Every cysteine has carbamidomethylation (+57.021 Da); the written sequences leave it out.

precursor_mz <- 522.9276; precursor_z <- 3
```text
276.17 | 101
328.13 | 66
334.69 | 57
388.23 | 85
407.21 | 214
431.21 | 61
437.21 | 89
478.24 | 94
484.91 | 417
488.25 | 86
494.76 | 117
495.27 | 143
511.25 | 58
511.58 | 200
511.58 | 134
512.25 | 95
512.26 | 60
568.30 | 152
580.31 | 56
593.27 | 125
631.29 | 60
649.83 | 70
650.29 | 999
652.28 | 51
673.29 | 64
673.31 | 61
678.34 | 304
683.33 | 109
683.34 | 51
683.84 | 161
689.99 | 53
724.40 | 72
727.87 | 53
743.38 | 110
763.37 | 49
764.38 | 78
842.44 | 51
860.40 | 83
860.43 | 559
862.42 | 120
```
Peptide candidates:
1) NPGYFKPIGDAMTR: 99%
Formula: C70H107N19O20S | Precursor mass error: -3.2 ppm | Backbone bonds with an ion: 12 of 13 | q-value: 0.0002 | Protein: DRTGG domain-containing protein (NEF87_001704, A0ABY6HSH7) | Species: Candidatus Lokiarchaeum | Measured neutral mass: 1565.761 Da | Residues whose order the peaks leave open: T13-R14
Labelled peaks:
  276.17 y2
  407.21 y3
  478.24 y4
  593.27 y5
  650.29 y6
  763.37 y7
  860.43 y8
  494.76 y9^2
  568.30 y10^2
  649.83 y11^2
  678.34 y12^2
  484.91 y13^3

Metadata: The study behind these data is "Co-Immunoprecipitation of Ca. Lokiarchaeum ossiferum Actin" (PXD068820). Sample organism: Candidatus Lokiarchaeum ossiferum. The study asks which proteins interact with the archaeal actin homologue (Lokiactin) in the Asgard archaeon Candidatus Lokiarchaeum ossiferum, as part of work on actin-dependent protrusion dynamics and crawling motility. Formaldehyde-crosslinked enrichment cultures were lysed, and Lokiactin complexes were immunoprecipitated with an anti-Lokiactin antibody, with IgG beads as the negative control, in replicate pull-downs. Sample conditions: material: formaldehyde-crosslinked cell lysate; treatment: IgG beads (control); extract: immunoprecipitation, on-bead digest. Peptides were produced with trypsin as the protease. Instrument of acquisition: timsTOF HT.